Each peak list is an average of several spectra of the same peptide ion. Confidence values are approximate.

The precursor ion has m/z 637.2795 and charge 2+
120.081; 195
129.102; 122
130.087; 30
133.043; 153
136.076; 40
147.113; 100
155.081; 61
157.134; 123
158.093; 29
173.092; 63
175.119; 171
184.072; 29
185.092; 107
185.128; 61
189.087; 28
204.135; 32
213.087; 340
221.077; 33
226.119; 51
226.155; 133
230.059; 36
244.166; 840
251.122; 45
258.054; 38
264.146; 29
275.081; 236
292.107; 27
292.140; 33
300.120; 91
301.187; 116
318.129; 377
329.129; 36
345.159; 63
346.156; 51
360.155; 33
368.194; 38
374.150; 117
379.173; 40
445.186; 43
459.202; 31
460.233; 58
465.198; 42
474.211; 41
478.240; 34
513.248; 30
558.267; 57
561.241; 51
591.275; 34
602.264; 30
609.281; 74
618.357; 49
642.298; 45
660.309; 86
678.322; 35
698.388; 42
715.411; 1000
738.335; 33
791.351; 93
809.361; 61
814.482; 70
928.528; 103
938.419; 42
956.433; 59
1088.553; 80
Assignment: EAPGHSVMFPDS
ID confidence: 90%
Other contenders: none found
Elemental formula: C55H80N14O19S
Calculated mass: 1272.5445 Da
Intensity explained: 20%
Order not shown by the fragments: E1-V7, D11-S12
Ions assigned:
* 120.081 = imm(F)
* 173.092 = a2
* 221.077 = y2
* 300.120 = y3-H2O
* 318.129 = y3
* 465.198 = y4
* 474.211 = b5-H2O
* 561.241 = b6-H2O
* 660.309 = b7-H2O
* 678.322 = b7
* 791.351 = b8-H2O
* 809.361 = b8
* 938.419 = b9-H2O
* 956.433 = b9

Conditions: Organism of origin: Escherichia coli. Ions fragmented via HCD.